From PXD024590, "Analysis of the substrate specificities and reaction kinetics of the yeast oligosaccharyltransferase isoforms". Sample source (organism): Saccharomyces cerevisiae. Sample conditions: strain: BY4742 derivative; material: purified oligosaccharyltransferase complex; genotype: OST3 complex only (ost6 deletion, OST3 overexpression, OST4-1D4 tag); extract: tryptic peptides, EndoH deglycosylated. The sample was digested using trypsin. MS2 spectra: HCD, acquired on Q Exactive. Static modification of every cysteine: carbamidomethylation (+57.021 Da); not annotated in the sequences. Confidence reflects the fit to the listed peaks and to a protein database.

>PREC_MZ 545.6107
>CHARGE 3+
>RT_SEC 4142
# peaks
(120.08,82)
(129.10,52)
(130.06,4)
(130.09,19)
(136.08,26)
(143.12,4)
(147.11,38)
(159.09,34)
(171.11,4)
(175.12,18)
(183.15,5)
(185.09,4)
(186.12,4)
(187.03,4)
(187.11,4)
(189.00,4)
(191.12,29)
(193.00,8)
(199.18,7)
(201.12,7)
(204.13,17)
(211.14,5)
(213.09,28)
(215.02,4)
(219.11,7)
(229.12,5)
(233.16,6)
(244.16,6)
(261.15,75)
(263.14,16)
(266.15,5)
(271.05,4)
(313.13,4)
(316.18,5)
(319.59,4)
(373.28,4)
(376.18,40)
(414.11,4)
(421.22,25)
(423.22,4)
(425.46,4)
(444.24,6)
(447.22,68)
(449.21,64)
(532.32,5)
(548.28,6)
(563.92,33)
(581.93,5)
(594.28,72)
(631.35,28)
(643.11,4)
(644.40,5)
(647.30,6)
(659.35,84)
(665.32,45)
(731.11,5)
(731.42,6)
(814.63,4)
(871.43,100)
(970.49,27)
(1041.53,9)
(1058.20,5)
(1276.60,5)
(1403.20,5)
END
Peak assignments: y1+ (147.11); y2+ (204.13); y3+ (261.15); y4+ (376.18); y5+ (447.22); y6+ (594.28); y7+ (665.32); b2+ (213.09); b4+ (449.21); b6+ (659.35); b8+ (871.43); b9+ (970.49); b10+ (1041.53); y1-H2O+ (129.10); y1-NH3+ (130.09); y2-H2O+ (186.12); y2-NH3+ (187.11); y7-H2O+ (647.30); a2+ (185.09); a4+ (421.22); a6+ (631.35); internal VA-CO (143.12); internal VA (171.11); internal PI-CO (183.15); internal AF-CO (191.12); internal TV (201.12); internal PI (211.14); internal AF (219.11); internal PIPD (423.22); Imm-F (120.08)
Putative peptide: [-17.0265]-QTVHPIPDVAFADGGK
Est. probability: 0.99
Chemical formula: C74H111N19O23 | Error: +0.2 ppm | Cleavages seen: 11 of 15 | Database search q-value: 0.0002 | Species: Saccharomyces cerevisiae | Observed mass: 1633.810 Da | Order not fixed by the main ion series: Q1-T2, V3-H4, P5-I6, P7-D8